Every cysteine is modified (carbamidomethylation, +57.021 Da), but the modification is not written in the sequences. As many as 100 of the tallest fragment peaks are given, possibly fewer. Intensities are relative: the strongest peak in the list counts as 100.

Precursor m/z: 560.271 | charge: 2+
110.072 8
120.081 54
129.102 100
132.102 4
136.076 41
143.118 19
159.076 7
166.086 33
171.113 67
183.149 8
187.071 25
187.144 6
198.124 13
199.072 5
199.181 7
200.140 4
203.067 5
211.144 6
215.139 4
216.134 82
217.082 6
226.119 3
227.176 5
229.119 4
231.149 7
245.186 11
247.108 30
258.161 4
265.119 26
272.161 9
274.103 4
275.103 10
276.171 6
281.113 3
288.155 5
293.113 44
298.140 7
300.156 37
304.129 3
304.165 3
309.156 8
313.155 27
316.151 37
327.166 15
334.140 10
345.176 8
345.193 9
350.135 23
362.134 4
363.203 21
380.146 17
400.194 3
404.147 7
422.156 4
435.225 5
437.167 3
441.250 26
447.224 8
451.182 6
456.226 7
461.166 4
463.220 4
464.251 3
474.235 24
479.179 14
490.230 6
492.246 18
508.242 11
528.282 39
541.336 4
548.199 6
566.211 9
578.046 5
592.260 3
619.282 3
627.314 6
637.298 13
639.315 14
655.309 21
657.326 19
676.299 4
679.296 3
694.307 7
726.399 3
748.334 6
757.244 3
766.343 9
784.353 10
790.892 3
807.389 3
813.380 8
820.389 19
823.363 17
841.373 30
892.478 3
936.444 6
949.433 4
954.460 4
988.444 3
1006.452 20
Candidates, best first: {"LGEYESKFF": "99%"}
Calculated mass: 1118.5284 Da; Bonds covered: 8 of 8; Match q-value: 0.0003; From protein: Probable N-acetylgalactosaminyltransferase 8 (gly-8, O45293); Location: 365-373; Residues the ladder does not order: none
Peak identities:
mz,ion
120.08,imm. F
136.08,imm. Y
143.12,a2
166.09,y1
171.11,b2
272.16,a3
300.16,b3
313.16,y2
327.17,internal ESK-H2O
345.18,internal ESK
345.19,internal SKF-H2O
350.14,internal GEY
362.13,internal YES-H2O
363.20,internal SKF
380.15,internal YES
404.15,internal EYE-H2O
422.16,internal EYE
435.23,a4
441.25,y3
463.22,b4
479.18,internal GEYE
492.25,internal ESKF
508.24,internal YESK
528.28,y4
592.26,b5
639.32,y5-H2O
657.33,y5
679.30,b6
807.39,b7
820.39,y6
936.44,b8-H2O
949.43,y7
954.46,b8
988.44,y8-H2O
1006.45,y8

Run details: The biological source of the sample is Caenorhabditis elegans. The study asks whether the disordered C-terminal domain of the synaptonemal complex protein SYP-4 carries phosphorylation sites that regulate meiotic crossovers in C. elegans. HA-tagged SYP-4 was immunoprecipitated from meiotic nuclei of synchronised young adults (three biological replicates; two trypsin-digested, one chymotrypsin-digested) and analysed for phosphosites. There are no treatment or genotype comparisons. Conditions of this sample: strain: syp-4::ha(ie29); gfp::cosa-1(meIs8); genotype: HA-tagged SYP-4, GFP-tagged COSA-1; material: meiotic nuclei from germline; time: young adult (48 hours after L1); medium: peptone-enriched nematode growth medium with E. coli OP50; treatment: bait: anti-HA antibody (SYP-4::HA); extract: anti-HA immunoprecipitation, in-gel digestion. Protein digestion was performed with chymotrypsin.